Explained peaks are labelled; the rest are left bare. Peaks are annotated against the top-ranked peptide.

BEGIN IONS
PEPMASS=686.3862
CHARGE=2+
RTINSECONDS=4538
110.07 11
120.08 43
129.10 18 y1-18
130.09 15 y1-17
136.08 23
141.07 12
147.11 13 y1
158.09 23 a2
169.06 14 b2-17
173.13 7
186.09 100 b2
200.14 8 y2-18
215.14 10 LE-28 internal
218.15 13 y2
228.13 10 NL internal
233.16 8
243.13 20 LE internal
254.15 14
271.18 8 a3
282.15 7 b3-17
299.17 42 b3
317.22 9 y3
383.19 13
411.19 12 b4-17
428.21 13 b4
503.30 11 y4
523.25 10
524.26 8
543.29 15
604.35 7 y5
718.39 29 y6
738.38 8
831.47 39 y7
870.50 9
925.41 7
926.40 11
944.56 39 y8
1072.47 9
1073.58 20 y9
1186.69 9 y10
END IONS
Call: ANLELINTWVAK (99%)
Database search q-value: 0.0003 | Species: Homo sapiens | Precursor neutral mass: 1370.758 Da | Specificity: one end was not made by the enzyme | Residues the ladder does not order: A1-N2

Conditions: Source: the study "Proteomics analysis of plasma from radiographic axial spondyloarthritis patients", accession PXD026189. Source species: Homo sapiens. Conditions of this sample: material: depleted plasma; treatment: adalimumab; clinical group: axial spondyloarthritis, responder. The protease here was trypsin. MS instrument: Q Exactive HF.